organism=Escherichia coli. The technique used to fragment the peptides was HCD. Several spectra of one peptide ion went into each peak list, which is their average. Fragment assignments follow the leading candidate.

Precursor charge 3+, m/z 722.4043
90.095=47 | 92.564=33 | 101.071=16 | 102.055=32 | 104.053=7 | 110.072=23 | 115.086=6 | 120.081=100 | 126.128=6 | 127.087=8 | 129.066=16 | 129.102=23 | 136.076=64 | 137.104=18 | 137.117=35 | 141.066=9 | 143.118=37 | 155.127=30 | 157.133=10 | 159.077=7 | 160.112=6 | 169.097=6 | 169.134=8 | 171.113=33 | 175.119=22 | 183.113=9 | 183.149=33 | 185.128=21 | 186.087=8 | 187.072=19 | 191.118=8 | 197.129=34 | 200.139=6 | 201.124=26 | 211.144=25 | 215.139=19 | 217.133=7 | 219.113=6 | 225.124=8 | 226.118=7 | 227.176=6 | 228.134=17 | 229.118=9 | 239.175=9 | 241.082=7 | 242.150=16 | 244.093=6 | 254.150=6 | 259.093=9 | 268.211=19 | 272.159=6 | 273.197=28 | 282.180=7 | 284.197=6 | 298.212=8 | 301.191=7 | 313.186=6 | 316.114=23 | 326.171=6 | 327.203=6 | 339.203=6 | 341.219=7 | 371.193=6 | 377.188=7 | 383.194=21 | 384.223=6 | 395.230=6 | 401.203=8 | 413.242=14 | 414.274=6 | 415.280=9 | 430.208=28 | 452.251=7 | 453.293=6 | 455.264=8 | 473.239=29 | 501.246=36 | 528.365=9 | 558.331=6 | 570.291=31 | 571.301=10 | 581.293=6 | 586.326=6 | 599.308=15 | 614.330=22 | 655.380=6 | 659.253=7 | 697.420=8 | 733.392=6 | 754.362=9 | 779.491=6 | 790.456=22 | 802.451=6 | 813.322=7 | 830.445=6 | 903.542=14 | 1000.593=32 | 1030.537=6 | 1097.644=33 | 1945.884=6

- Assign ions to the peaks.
  y1 +K[+8.0142] = 155.127, y2 +L = 268.211, y3 +F = 415.280, y4 +L = 528.365, y6 +FD = 790.456, y7 +L = 903.542, y8 +P = 1000.593, y9 +P = 1097.644, b2 +LG = 171.113, b3 +I = 284.197, b4 +E = 413.242, b6 +EG = 599.308, y1-H2O = 137.117, b4-H2O = 395.230, b6-H2O = 581.293, a2 = 143.118, a6 = 571.301, internal EEG = 316.114, internal PPLF = 455.264, internal PLFD = 473.239, internal PPLFD = 570.291, internal PLFDL = 586.326, internal PLFDLF = 733.392, imm E = 102.055, imm F = 120.081

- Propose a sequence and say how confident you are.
  1. LGIEEGIELNPPLFDLFLK[+8.0142]: almost certain, 99%